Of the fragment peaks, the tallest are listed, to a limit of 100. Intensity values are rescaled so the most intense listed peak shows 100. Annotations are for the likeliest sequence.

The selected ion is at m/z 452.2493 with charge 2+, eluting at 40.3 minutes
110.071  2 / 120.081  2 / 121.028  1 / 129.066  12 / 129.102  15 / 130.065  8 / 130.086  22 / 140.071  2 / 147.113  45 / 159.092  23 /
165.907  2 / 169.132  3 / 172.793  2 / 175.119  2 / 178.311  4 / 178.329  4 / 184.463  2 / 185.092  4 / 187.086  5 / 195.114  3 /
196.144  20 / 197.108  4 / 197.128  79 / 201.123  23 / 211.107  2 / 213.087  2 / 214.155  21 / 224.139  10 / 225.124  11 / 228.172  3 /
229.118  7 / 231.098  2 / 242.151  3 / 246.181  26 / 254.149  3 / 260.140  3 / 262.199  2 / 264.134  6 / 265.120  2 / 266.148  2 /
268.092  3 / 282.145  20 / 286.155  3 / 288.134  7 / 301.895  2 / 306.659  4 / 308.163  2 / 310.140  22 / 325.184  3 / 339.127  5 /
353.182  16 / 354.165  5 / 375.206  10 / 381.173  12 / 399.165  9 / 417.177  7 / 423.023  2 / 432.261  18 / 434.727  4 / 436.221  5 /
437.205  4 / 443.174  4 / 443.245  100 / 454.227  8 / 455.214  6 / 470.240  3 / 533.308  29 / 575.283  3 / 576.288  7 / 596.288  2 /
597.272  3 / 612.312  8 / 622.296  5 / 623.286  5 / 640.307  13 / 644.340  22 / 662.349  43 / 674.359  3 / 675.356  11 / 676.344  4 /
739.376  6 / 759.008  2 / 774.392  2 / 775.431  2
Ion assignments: 147.113 [y_1 +K], 246.181 [y_2 +V], 432.261 [y_3 +W], 533.308 [y_4 +T], 662.349 [y_5 +E], 775.431 [y_6 +I], 242.151 [b_2 +QI], 129.102 [y_1-H2O], 130.086 [y_1-NH3], 228.172 [y_2-H2O], 644.340 [y_5-H2O], 224.139 [b_2-H2O], 225.124 [b_2-NH3], 353.182 [b_3-H2O], 354.165 [b_3-NH3], 454.227 [b_4-H2O], 455.214 [b_4-NH3], 640.307 [b_5-H2O], 739.376 [b_6-H2O], 214.155 [a_2], 443.245 [precursor-H2O++], 213.087 [internal-ET-H2O], 231.098 [internal-ET], 260.140 [internal-TW-CO], 286.155 [internal-WV], 288.134 [internal-TW], 399.165 [internal-ETW-H2O], 417.177 [internal-ETW], 159.092 [imm(W)]
Peptide call: QIETWVK [very high, 99%]
Calculated mass: 902.4862 Da | Precursor mass error: -2.3 ppm | Share of listed intensity explained: 57% | Bond coverage: 6 of 6 | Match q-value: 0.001

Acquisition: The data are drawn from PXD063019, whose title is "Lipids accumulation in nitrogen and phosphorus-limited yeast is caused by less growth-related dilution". The study covers Yarrowia lipolytica and Rhodotorula toruloides. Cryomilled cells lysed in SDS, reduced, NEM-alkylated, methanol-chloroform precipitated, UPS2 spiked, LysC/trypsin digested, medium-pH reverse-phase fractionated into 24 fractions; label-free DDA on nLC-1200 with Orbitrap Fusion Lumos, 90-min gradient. Conditions of this sample: strain: IFO0880; material: cells; method: label-free data-dependent acquisition, Orbitrap Fusion Lumos. The enzyme used for digestion was trypsin. These are HCD spectra.